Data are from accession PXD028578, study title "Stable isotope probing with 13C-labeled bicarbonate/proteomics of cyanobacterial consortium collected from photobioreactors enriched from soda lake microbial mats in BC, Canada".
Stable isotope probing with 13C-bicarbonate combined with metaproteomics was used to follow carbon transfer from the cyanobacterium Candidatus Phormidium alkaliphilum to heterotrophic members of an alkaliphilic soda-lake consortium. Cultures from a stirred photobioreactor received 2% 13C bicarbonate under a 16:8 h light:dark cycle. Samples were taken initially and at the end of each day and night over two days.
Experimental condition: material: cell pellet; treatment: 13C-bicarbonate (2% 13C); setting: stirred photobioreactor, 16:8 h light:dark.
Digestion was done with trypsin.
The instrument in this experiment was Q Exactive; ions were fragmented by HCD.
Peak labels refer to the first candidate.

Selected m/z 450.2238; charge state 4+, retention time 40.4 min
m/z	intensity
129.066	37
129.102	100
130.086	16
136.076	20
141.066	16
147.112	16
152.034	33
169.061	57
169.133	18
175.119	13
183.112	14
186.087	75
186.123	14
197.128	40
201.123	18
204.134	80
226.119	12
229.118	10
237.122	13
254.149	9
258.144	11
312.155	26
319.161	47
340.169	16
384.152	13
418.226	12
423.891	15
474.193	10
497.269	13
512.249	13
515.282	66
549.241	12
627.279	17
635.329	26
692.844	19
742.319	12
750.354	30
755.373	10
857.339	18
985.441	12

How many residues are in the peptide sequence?
17 amino acid residues.

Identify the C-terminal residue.
Lysine [K].

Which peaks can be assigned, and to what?
129.102 = y1-18; 130.086 = y1-17; 147.112 = y1; 169.061 = b2-17; 169.133 = PV-28 internal; 186.087 = b2; 186.123 = y2-18; 197.128 = PV internal; 201.123 = LD-28 internal; 204.134 = y2; 229.118 = LD internal; 258.144 = y5(2+); 312.155 = PVN[Deamidated] internal; 319.161 = y3; 384.152 = PGND internal; 418.226 = y4; 423.891 = y12(3+); 474.193 = DDSR internal; 512.249 = PGNDK internal; 515.282 = y5; 635.329 = y12(2+); 692.844 = y13(2+); 750.354 = y14(2+)

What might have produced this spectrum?
* GQLDDSRPGNDKPVN[Deamidated]GK: 0.99